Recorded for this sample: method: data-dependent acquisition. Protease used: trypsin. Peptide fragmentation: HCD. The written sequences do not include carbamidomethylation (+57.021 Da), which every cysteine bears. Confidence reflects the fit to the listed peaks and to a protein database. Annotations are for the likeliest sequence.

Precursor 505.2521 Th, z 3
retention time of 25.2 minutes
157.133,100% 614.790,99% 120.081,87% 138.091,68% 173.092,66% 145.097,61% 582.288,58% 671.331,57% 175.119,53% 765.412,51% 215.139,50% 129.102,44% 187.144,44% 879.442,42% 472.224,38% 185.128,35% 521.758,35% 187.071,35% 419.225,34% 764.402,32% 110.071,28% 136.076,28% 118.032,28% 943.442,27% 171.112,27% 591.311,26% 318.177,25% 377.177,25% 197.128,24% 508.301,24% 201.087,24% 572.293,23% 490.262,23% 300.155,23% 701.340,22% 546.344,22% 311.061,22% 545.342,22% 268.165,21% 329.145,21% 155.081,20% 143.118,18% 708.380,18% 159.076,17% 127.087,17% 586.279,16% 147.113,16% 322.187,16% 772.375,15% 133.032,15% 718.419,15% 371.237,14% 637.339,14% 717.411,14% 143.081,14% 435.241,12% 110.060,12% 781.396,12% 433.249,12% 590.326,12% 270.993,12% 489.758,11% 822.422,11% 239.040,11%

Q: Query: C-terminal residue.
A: R (arginine).

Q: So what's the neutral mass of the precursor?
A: Subtract 1.00728 from the m/z and multiply the result by 3: 1512.734 Da.

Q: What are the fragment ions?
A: 175.12 is y1, 435.24 is y3, 572.29 is y4, 701.34 is y5, 772.38 is y6, 943.44 is y8, 472.22 is y8++, 521.76 is y9++, 586.28 is y10++, 614.79 is y11++, 671.33 is y12++, 173.09 is b2, 371.24 is y3-CH4SO, 508.30 is y4-CH4SO, 637.34 is y5-CH4SO, 708.38 is y6-CH4SO, 822.42 is y7-CH4SO, 879.44 is y8-CH4SO, 489.76 is y9-CH4SO++, 155.08 is b2-H2O, 268.17 is b3-H2O, 145.10 is a2, 300.16 is int. LGE, 110.07 is H immonium

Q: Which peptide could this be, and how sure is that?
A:
1. ATLGEVGNAEHM[Oxidation]LR - 99%

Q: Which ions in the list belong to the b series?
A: b2.

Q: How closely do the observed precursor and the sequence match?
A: The error is -0.7 ppm, given a calculated m/z of 505.2524.